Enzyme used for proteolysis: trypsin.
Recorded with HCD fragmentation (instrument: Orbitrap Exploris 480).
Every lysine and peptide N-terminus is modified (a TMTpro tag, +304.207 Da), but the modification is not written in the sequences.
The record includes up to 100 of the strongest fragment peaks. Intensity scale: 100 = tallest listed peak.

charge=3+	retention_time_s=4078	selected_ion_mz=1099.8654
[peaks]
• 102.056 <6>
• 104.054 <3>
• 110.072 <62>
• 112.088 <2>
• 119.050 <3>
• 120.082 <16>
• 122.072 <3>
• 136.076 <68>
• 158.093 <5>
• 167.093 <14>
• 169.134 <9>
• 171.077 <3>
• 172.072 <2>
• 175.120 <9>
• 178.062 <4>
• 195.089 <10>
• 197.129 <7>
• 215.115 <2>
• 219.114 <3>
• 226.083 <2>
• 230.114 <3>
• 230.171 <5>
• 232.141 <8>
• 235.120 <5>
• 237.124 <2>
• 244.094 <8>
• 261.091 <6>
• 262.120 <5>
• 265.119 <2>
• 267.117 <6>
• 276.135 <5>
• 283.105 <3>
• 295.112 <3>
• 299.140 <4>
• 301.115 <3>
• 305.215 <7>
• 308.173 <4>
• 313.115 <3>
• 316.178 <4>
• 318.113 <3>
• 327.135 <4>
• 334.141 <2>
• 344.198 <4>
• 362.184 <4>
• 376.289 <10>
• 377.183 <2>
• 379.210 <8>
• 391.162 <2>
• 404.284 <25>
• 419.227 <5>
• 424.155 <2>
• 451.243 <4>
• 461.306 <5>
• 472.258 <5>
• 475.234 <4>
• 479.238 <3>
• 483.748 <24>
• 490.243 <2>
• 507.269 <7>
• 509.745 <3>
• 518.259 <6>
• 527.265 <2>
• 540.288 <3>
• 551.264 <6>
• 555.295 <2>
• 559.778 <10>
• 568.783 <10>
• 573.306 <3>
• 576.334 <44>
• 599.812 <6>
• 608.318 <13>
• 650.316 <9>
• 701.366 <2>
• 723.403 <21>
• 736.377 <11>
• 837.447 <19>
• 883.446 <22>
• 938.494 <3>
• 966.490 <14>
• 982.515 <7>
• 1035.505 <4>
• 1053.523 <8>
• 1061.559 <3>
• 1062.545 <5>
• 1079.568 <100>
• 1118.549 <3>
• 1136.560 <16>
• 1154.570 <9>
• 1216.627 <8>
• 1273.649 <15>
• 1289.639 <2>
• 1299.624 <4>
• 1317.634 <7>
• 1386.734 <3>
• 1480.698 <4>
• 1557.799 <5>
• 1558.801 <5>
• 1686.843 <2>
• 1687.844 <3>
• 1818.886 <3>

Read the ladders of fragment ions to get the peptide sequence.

The precursor ion (m/z 1099.8654, charge 3+) has a neutral mass of 3296.574 Da.

Starting from water plus a proton (19.018), the y series reads from the C-terminus:
y1 175.120: +156.102 = R
y2 232.141: +57.021 = G
y3 379.210: +147.069 = F
y4 507.269: +128.059 = Q
y5 608.318: +101.049 = T
y6 736.377: +128.059 = Q
y7 883.446: +147.069 = F
y8 982.515: +99.069 = V
y9 1079.568: +97.053 = P
y10 1216.627: +137.059 = H
y11 1273.649: +57.022 = G
y12 1386.734: +113.085 = L/I
y14 1557.799: +171.065 = a mass that would fit G + N
y15 1686.843: +129.044 = E
Gap from the last y ion to MH+: 1610.74 = a gap, not read here

Beginning at a proton (1.007), read the b ions from the N-terminus:
b1 404.284: +403.277 = V with the terminal +304.21
b2 461.306: +57.022 = G
b3 576.334: +115.028 = D
b4 723.403: +147.069 = F
b5 837.447: +114.044 = N
b6 966.490: +129.043 = E
b7 1053.523: +87.033 = S
b8 1154.570: +101.047 = T
b9 1317.634: +163.064 = Y
b10 1480.698: +163.064 = Y

b 1480.698 plus y 1686.843 differs from the neutral mass plus two protons by 131.05 = M

These singly charged ions give only part of the sequence: VGDFNESTYYME{171.065}LGHPVFQTQFGR. Mass does not tell L from I, so L stands for either.

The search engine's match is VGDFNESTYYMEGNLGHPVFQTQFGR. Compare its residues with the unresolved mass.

171.065 Da is GN, whose residues add up to 171.064.
Its calculated mass is 3296.552 Da, and the precursor gives 3296.574.

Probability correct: 0.99
Explained peaks:
102.06	imm E
104.05	imm M
110.07	imm H
112.09	imm R-NH3
120.08	imm F
136.08	imm Y
158.09	y1-NH3
167.09	int GH-CO
169.13	int PV-CO
172.07	int GN
175.12	y1
195.09	int GH
197.13	int PV
215.12	y2-NH3
226.08	int NE-H2O
230.11	int QT
232.14	y2
235.12	int HP
237.12	int TY-CO
244.09	int NE
261.09	int ME
262.12	int FN
265.12	int TY
267.12	int YM-CO
276.14	int FQ
283.11	int EGN-H2O
295.11	int YM
299.14	int YY-CO
301.12	int EGN
305.22	intact tag
308.17	int LGH
318.11	int MEG
327.14	int YY
344.20	int PVF
362.18	y3-NH3
376.29	a1
377.18	int FQT
379.21	y3
391.16	int FNE
404.28	b1
424.16	int YME
461.31	b2
472.26	int PVFQ
490.24	y4-NH3
507.27	y4
540.29	y9²⁺
573.31	int PVFQT
576.33	b3
599.81	y10-H2O²⁺
608.32	y5
701.37	int PVFQTQ
723.40	b4
736.38	y6
837.45	b5
883.45	y7
938.49	a6
966.49	b6
982.52	y8
1035.51	b7-H2O
1053.52	b7
1061.56	y9-H2O
1062.55	y9-NH3
1079.57	y9
1136.56	b8-H2O
1154.57	b8
1216.63	y10
1273.65	y11
1289.64	a9
1299.62	b9-H2O
1317.63	b9
1386.73	y12
1480.70	b10
1557.80	y14
1558.80	y14 isotope
1686.84	y15
1687.84	y15 isotope